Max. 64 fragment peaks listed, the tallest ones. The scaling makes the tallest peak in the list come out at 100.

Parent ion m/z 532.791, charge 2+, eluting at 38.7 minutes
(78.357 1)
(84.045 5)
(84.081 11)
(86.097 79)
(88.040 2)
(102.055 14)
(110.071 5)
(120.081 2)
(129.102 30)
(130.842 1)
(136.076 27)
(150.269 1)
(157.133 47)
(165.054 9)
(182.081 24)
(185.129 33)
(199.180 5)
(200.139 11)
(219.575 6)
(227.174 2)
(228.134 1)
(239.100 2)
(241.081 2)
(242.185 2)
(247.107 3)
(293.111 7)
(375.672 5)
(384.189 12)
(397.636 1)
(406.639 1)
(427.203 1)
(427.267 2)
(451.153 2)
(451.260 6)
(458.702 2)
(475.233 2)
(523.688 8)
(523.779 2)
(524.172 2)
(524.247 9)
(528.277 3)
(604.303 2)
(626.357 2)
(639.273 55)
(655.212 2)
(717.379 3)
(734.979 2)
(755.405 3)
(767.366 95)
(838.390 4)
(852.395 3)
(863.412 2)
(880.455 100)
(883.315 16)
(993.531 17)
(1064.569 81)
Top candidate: ALIKDREGY
Confidence in the match: almost certain
Molecular formula: C47H77N13O15; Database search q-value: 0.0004; Protein match: Caspase-2 (CASP2, P42575); Residues: 412-420; Order taken from the database: R6-E7
Fragment assignments: E-H2O immonium (84.05) | K-NH3 immonium (84.08) | L/I immonium (86.10) | D immonium (88.04) | E immonium (102.06) | Y immonium (136.08) | a2 (157.13) | y1 (182.08) | b2 (185.13) | int(LI-CO) (199.18) | int(LI) (227.17) | y2 (239.10) | int(IK) (242.19) | y6-NH3²⁺ (375.67) | y6²⁺ (384.19) | p-H2O²⁺ (523.78) | y4 (524.25) | y5 (639.27) | y6 (767.37) | y7-NH3 (863.41) | y7 (880.46) | y8 (993.53) | p (1064.57)

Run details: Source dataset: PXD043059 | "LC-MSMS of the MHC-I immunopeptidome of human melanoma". The sample was sourced from Homo sapiens. Sample conditions: extract: MHC class I immunoprecipitated peptides. The peptides were measured without protease digestion. Measurements were performed with orbitrap as the instrument.